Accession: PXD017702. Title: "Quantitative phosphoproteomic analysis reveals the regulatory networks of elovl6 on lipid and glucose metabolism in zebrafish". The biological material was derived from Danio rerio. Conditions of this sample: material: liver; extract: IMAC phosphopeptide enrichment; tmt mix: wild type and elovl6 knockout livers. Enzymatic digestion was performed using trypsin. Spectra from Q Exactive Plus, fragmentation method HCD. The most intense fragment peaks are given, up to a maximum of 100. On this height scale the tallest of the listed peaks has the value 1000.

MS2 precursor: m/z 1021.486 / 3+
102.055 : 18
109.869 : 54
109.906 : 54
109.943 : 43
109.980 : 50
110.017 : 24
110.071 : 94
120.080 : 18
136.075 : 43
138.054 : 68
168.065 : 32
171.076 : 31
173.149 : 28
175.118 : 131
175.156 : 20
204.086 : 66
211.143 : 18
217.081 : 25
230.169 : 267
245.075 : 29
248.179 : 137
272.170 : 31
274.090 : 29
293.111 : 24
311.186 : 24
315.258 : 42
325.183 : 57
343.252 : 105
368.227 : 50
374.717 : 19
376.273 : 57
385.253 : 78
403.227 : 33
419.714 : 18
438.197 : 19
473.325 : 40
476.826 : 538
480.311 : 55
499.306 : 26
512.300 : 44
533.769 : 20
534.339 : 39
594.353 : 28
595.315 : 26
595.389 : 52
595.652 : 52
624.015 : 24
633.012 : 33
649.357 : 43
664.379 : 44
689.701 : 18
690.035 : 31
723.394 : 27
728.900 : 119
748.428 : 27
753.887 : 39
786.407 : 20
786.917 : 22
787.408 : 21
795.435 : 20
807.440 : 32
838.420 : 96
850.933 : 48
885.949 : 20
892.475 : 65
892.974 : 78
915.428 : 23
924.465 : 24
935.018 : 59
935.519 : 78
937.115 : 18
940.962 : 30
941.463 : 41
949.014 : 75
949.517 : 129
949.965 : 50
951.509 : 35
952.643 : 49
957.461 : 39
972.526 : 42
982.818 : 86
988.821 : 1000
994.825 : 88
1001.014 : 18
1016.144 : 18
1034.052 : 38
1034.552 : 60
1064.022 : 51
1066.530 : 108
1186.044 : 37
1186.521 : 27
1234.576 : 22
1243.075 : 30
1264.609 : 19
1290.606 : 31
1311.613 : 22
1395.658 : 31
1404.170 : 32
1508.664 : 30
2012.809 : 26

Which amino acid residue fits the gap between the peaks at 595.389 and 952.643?
Here the gap is 357.254, a match for lysine (K) with a TMT 6/10/11-plex tag with its residue mass of 357.258.

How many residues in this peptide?
The peptide has 21 residues.

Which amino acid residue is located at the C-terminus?
Arginine [R].

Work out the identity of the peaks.
175.118: y1, 385.253: y3, 595.389: y5, 952.643: y6, 476.826: y6++, 534.339: y7++, 664.379: y9++, 728.900: y10++, 786.407: y11++, 850.933: y12++, 343.252: b1, 480.311: b2, 594.353: b3, 723.394: b4, 838.420: b5, 419.714: b5++, 951.509: b6, 1066.530: b7, 533.769: b7++, 368.227: y3-NH3, 949.965: y14-H3PO4++, 1064.022: y16-H3PO4++, 1186.044: y18-H3PO4++, 1243.075: y19-H3PO4++, 1311.613: y20-H3PO4++, 1508.664: b11-H3PO4, 2012.809: b15-H3PO4, 1290.606: b18-H3PO4++, 315.258: a1, 988.821: prec-H3PO4+++, 211.143: internal PI, 217.081: internal ED-CO, 245.075: internal ED, 102.055: E immonium, 110.071: H immonium, 230.169: cleaved tag

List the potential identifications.
[+229.1629]-LHNEDLDES[+79.9663]EDEMEDK[+229.1629]PIPIR (0.99)